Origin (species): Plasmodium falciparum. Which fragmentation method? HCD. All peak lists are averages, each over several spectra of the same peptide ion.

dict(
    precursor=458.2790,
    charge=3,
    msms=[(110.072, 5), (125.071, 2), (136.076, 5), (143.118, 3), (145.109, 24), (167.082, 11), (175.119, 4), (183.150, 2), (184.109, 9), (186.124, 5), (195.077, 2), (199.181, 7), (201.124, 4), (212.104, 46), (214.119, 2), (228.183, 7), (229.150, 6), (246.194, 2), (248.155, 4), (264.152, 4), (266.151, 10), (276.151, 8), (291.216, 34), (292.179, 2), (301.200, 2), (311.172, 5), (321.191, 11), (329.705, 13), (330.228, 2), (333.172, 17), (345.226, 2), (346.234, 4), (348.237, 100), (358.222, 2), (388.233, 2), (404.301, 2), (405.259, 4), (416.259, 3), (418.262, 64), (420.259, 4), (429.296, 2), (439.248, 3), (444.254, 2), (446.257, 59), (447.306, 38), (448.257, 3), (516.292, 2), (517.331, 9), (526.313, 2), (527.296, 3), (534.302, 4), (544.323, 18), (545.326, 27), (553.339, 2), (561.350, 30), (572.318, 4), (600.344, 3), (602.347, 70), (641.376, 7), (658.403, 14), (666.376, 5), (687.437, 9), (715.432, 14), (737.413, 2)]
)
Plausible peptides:
#1 [iTRAQ4plex]-MGLVGLPNVGK[iTRAQ4plex] (prob. 99%)
Formula: C56[13C]6H109N15[15N]2O15S; Monoisotopic mass: 1371.8152 Da; Cleavages seen: 10 of 10; Stretches of unproven order: none
What each peak is:
291.216: y(1)
348.237: y(2)
447.306: y(3)
561.350: y(4)
658.403: y(5)
329.705: y(5)(2+)
276.151: b(1)
333.172: b(2)
446.257: b(3)
545.326: b(4)
602.347: b(5)
715.432: b(6)
330.228: y(2)-H2O
429.296: y(3)-H2O
544.323: y(4)-NH3
641.376: y(5)-NH3
321.191: y(5)-NH3(2+)
248.155: a(1)
418.262: a(3)
517.331: a(4)
687.437: a(6)
184.109: PN-CO internal
186.124: NV-CO internal
212.104: PN internal
214.119: NV internal
311.172: PNV internal
145.109: whole tag